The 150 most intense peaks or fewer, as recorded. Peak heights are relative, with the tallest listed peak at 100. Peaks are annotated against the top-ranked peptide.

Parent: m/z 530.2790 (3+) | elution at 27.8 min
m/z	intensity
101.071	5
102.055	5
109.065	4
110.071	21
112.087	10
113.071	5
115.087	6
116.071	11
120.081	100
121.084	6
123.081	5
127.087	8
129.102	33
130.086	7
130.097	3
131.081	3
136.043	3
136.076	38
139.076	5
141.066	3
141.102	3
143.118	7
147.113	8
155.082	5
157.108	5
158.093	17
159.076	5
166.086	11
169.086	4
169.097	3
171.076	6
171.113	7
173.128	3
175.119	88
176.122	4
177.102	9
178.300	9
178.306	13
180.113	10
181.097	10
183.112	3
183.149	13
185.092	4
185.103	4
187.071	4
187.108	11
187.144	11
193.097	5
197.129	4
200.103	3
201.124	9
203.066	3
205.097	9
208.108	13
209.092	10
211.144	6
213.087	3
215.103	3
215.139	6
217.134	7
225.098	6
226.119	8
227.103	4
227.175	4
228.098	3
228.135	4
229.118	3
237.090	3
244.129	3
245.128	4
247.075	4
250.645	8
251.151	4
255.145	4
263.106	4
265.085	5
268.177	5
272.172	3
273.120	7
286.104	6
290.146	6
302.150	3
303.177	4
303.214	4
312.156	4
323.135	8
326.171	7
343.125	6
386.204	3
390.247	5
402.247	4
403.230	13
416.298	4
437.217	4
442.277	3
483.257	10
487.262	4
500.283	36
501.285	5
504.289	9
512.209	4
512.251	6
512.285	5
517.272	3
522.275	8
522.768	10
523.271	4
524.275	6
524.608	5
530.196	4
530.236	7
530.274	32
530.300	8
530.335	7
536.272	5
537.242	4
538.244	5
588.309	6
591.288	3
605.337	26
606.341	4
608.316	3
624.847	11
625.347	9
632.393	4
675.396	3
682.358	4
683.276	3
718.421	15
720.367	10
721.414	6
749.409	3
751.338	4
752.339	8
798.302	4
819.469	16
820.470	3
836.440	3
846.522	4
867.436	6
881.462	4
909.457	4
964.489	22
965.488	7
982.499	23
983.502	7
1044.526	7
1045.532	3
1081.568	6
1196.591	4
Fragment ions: immonium F 120.081 | y1 175.119 | immonium Y 136.076 | y4 500.283 | y8 964.489 | y1-NH3 158.093 | PL-CO internal 183.149 | b2-H2O 208.108 | y3 403.230 | y10++ 624.847 | y6 720.367 | b2-NH3 209.092 | y4-NH3 483.257 | immonium R-NH3 112.087 | LD-CO internal 201.124 | y10++ isotope 625.347 | FG-CO internal 177.102 | FG internal 205.097 | b3-H2O 323.135 | b2 226.119 | y4++ 250.645 | y8 isotope 965.488 | PLD internal 326.171 | y2-NH3 273.120 | PF-CO internal 217.134 | immonium F isotope 121.084 | PL internal 211.144 | prec-H2O+++ 524.275 | y7 867.436 | y2 290.146 | b9-H2O++ 536.272 | prec-H2O+++ isotope 524.608 | y4 isotope 501.285 | a1 101.071 | y1-H2O 157.108 | y1 isotope 176.122 | y11++ 682.358 | b8-NH3 909.457 | PD-CO internal 185.092 | PF internal 245.128 | LD internal 229.118 | b5-NH3 608.316 | PFG internal 302.150 | y3-NH3 386.204 | PD internal 213.087 | DK internal 244.129
Peptide matches:
1) QPDKRPFGYPLDR	firm, 99%
Modifications: none; Formula: C72H109N21O20; Calculated monoisotopic mass: 1587.8158 Da; Mass error: -0.4 ppm; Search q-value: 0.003; Measured neutral mass: 1587.815 Da; Cleavage: one end was not made by the enzyme; Order not fixed by the main ion series: Q1-P2, K4-R5, G8-Y9

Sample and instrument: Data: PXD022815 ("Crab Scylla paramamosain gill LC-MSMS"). organism=Scylla paramamosain. Cleavage enzyme: trypsin. Instrument: Orbitrap Fusion Lumos; fragmentation: HCD.